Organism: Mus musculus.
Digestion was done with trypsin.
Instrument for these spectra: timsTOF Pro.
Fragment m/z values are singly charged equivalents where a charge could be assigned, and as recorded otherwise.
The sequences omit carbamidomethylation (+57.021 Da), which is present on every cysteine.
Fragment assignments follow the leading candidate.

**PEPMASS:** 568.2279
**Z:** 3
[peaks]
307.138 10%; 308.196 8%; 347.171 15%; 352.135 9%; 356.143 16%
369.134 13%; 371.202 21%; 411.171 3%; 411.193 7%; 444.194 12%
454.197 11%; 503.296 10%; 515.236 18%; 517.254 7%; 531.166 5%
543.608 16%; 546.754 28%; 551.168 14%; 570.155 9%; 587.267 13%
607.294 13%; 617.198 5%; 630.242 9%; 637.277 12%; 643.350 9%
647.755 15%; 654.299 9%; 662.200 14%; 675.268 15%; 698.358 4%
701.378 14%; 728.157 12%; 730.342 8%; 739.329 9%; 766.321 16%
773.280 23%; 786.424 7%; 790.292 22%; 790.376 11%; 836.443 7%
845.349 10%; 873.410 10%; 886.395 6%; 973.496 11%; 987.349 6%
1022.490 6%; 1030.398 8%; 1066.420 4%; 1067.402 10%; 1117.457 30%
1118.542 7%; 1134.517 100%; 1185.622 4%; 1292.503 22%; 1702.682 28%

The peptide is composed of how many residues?
A total of 13 residues.

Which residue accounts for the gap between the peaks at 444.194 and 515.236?
The residue mass of alanine (A) is 71.037, which matches the gap of 71.042.

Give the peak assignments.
[(307.138, "y2 +CK"), (444.194, "y3 +H"), (515.236, "y4 +A"), (675.268, "y5 +C"), (790.292, "y6 +N(deam)"), (1066.420, "y8 +EF"), (1292.503, "y10 +PE"), (411.171, "b3 +SWH"), (637.277, "b5 +PE"), (766.321, "b6 +E"), (630.242, "b10^2+"), (773.280, "y6-17"), (356.143, "internal PEE"), (369.134, "internal CAH")]

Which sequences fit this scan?
SWHPEEFN(deam)CAHCK, 99%